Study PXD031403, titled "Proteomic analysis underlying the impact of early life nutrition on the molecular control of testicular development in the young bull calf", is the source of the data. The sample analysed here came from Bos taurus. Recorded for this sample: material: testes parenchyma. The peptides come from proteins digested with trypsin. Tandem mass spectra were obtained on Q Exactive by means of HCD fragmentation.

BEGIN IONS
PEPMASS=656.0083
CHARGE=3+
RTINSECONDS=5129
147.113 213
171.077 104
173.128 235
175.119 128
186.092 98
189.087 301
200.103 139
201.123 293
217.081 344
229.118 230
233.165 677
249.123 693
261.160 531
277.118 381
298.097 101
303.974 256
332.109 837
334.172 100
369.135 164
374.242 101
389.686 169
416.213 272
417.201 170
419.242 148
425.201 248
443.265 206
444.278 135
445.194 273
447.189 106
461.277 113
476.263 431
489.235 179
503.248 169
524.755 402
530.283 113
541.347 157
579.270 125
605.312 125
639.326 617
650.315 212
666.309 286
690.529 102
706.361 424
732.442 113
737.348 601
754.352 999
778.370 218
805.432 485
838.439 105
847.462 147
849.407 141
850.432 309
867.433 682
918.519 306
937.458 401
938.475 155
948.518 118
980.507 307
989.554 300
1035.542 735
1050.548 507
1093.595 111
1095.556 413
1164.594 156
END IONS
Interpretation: C[Carbamidomethyl]HAPLAQAQALVTSELEK
Reliability: high
Mods: carbamidomethylation on C1 | Chemical formula: C84H140N24O28S | Precursor error: +2.1 ppm | Share of listed intensity explained: 22% | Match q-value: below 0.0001 | Protein: Protein FAM136A (FAM136A, Q2HJI3) | Residues: 57-74 | Protein's organism: Bos taurus | Stretches of unproven order: C1-H2, P4-L5, S14-E17
Ions assigned:
- y1, 147.113
- y5, 605.312
- y6, 706.361
- y7, 805.432
- y8, 918.519
- y9, 989.554
- b2, 298.097
- b3, 369.135
- b5, 579.270
- b6, 650.315
- b7, 778.370
- b7++, 389.686
- b8, 849.407
- b8++, 425.201
- b9++, 489.235
- b10++, 524.755
- int. VTSE, 417.201
- int. HAPL, 419.242
Probably co-isolated: FILSIAYSPDGK [z=2] - b2 261.160, b3 374.242, y4 416.213, b4 461.277, y5 503.248, y6 666.309, y7 737.348, y8 850.432, y9 937.458, y10 1050.548, b11 1164.594